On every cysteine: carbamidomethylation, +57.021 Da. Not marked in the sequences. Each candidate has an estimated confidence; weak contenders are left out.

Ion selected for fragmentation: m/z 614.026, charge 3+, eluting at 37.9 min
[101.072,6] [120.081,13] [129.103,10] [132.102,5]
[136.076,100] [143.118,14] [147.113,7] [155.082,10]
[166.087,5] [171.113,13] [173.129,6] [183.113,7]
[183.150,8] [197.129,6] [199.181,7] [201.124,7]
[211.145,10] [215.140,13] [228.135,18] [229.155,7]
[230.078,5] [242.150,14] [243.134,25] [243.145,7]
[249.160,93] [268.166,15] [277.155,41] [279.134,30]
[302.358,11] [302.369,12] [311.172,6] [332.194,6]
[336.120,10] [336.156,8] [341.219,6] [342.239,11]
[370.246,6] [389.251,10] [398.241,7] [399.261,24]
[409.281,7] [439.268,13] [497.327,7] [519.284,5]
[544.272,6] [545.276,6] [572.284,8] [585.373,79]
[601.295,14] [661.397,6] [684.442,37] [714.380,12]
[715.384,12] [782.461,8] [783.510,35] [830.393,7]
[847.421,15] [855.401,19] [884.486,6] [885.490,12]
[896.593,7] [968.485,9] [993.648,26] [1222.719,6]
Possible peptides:
1) YLLEVDNPLVVPVNKK (99%)
PTMs: none
Formula: C86H142N20O24
Calculated mass: 1839.0506 Da
Matched intensity: 61%
Bonds covered: 10 of 15
Interpreted peaks: 136.076 (immonium Y), 249.160 (a2), 585.373 (y5), 277.155 (b2), 684.442 (y6), 783.510 (y7), 993.648 (y9), 243.134 (internal LE), 847.421 (b7), 439.268 (internal PVNK), 215.140 (internal LE-CO), 389.251 (y3), 211.145 (internal PL), 129.103 (y1-H2O), 782.461 (y14 2+), 183.150 (internal PL-CO), 409.281 (internal PLVV), 243.145 (internal NK), 896.593 (y8), 497.327 (y9 2+), 147.113 (y1), 830.393 (b7-NH3), 1222.719 (y11), 311.172 (internal PVN), 197.129 (internal VP), 661.397 (y12 2+), 519.284 (b4), 230.078 (internal DN)

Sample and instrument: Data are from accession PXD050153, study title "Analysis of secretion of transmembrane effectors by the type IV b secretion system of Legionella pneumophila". The sample was obtained from Legionella pneumophila. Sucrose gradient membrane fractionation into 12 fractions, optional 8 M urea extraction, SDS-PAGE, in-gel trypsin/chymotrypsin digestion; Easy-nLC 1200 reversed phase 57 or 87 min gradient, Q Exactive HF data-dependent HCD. The enzyme used for digestion was trypsin. Precursor fragmentation: HCD.